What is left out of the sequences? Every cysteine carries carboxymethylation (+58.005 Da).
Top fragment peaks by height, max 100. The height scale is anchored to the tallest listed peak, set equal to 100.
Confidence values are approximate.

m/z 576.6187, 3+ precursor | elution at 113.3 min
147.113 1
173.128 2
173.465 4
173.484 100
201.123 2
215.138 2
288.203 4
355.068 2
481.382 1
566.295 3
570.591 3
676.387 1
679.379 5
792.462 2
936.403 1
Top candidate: TVQGCFNQLLYDIR (highly likely)
Modified residues: only the fixed ones
Formula: C76H118N20O24S
Calculated mass: 1726.8349 Da
Precursor error: -0.3 ppm
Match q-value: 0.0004
Measured neutral mass: 1726.834 Da
Order taken from the database: T1-V2, Q3-Q8, Y11-D12, I13-R14
What each peak is: 173.128 a(2); 201.123 b(2); 288.203 y(2); 566.295 y(4); 679.379 y(5); 792.462 y(6)

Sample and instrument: organism=Sus scrofa. Recorded for this sample: material: vocal fold; treatment: native (not decellularized). The enzyme used for digestion was trypsin. Mass spectrometer: Orbitrap Fusion.